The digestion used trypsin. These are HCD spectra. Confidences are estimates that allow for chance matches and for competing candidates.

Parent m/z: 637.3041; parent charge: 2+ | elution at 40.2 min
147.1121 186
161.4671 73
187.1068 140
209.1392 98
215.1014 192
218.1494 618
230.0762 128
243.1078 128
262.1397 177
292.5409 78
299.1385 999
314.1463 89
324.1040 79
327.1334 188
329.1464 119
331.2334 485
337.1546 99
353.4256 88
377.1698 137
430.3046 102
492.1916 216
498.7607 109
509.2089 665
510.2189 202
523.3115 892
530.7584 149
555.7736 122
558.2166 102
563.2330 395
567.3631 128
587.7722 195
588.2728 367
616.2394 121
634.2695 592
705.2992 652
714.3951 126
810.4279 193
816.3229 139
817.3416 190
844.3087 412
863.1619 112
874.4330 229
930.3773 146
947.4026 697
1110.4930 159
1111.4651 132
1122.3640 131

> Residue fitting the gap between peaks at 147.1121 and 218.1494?
Gap 71.0373: alanine (A), residue mass 71.0371.

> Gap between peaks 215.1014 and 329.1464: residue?
The gap amounts to 114.0450; the matching residue is asparagine (N) at residue mass 114.0429.

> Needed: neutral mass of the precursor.
M = (m/z − 1.00728) × 2 = 1272.594 Da.

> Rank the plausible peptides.
VDNAC[Carbamidomethyl]M[Oxidation]HVLAK - high, 99%

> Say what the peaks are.
147.1121  y(1)
218.1494  y(2)
331.2334  y(3)
430.3046  y(4)
567.3631  y(5)
714.3951  y(6)
874.4330  y(7)
587.7722  y(10)^2
215.1014  b(2)
329.1464  b(3)
844.3087  b(7)
810.4279  y(7)-CH4SO
555.7736  y(10)-CH4SO^2
187.1068  a(2)
Probably co-isolated: YYNQAAADDDK, charge 2, m/z 637.27; its peaks: y(2) 262.1397, b(2) 327.1334, y(3) 377.1698, y(4) 492.1916, y(5) 563.2330, y(6) 634.2695, y(9) 947.4026